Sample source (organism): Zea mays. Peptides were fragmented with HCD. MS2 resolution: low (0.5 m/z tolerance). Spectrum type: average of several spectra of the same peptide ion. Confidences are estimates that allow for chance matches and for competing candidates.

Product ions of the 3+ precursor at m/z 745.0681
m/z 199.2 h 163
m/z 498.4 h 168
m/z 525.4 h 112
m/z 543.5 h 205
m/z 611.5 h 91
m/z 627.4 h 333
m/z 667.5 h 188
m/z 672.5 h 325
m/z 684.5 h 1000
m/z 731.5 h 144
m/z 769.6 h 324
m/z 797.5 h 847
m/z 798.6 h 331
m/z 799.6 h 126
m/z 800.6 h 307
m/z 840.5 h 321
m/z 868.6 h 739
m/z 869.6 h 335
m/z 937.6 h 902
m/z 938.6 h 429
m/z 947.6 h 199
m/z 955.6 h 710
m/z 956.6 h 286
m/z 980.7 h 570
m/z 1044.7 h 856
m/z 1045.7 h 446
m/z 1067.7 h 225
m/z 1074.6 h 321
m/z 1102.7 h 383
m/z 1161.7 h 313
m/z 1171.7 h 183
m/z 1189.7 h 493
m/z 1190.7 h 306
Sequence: RLEVEGLASFSPM(ox)EQAVLLK [99%]
Elemental formula: C99H165N25O31S
Calculated mass: 2232.1824 Da
Order not shown by the fragments: R1-V4, A8-S9, E14-Q15, A16-K20
Interpreted peaks:
498.4  b4
525.4  y5-H2O
543.5  y5
627.4  b5
667.5  b6-NH3
684.5  b6
797.5  b7
798.6  b7 13C
800.6  y7
868.6  b8 or y16 2+
937.6  b9-H2O
938.6  b9-H2O 13C
947.6  y8
955.6  b9
956.6  b9 13C
1044.7  y9
1045.7  y9 13C
1102.7  b10
1171.7  b11-H2O
1189.7  b11
1190.7  b11 13C